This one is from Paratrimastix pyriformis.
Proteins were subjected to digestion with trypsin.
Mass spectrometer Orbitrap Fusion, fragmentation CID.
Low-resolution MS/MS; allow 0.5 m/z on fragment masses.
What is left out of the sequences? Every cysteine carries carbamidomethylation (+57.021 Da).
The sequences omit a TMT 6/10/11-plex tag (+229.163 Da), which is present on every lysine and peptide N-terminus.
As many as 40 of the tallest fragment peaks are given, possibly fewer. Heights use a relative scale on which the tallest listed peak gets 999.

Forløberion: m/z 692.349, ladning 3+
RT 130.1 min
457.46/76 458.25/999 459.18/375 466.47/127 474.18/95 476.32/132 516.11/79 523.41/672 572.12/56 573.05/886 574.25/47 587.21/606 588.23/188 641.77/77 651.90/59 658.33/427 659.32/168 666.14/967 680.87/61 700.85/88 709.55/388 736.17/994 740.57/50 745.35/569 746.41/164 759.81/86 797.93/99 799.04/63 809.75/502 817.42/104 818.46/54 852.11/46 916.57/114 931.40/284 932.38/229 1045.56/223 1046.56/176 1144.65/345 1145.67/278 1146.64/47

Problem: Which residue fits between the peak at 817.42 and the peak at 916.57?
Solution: The step is 99.15; valine (V) has residue mass 99.07 and matches it.

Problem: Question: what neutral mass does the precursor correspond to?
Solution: The expression (m/z − 1.00728) × 3 evaluates to 2074.025 Da.

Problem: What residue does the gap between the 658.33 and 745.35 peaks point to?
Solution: Between the peaks lies a gap of 87.02, matching serine (S), for which the residue mass is 87.03.

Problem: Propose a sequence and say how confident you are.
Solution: FVPDEVEVWSAEPADR, 0.99

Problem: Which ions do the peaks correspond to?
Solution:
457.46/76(y8-H2O^2) 458.25/999(y4) 459.18/375(y4+i) 466.47/127(y8^2) 474.18/95(unassigned) 476.32/132(b2) 516.11/79(y9^2) 523.41/672(b7^2) 572.12/56(unassigned) 573.05/886(b8^2) 574.25/47(unassigned) 587.21/606(y5) 588.23/188(y5+i) 641.77/77(unassigned) 651.90/59(unassigned) 658.33/427(y6) 659.32/168(y6+i) 666.14/967(b9^2) 680.87/61(unassigned) 700.85/88(b10-H2O^2 or b10-NH3^2) 709.55/388(b10^2) 736.17/994(b11-H2O^2) 740.57/50(unassigned) 745.35/569(y7) 746.41/164(y7+i) 759.81/86(unassigned) 797.93/99(unassigned) 799.04/63(unassigned) 809.75/502(b12^2) 817.42/104(b5) 818.46/54(b5+i) 852.11/46(unassigned) 916.57/114(b6) 931.40/284(y8) 932.38/229(unassigned) 1045.56/223(b7) 1046.56/176(b7+i) 1144.65/345(b8) 1145.67/278(b8+i) 1146.64/47(unassigned)

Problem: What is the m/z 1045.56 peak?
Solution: m/z 1045.56 is b7: the first 7 residues (FVPDEVE), charge 1+.

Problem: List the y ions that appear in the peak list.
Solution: y4, y5, y6, y7, y8 and y9.

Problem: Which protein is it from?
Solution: Zinc finger protein (PAPYR_435, A0ABQ8UVP6), residues 1061 to 1076.